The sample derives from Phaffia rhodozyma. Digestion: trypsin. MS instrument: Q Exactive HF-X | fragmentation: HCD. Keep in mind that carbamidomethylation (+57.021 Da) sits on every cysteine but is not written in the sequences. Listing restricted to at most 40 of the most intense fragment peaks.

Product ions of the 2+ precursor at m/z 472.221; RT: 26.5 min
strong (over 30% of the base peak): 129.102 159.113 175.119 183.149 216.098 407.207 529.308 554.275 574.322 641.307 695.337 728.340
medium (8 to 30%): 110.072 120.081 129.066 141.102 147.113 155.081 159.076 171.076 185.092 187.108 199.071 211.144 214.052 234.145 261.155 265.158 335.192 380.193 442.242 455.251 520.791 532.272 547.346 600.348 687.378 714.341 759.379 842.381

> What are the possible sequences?
TNSSFMTR (confidence 0.99)

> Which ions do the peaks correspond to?
175.119 [y1]; 407.207 [y3]; 554.275 [y4]; 641.307 [y5]; 728.340 [y6]; 842.381 [y7]; 216.098 [b2]; 199.071 [b2-NH3]; 120.081 [immonium F]

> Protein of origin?
Ubiquitin-conjugating enzyme (A0A0F7SHL7), residues 718 to 725.

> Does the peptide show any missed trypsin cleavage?
Zero missed sites.

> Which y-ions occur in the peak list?
y1, y3, y4, y5, y6 and y7.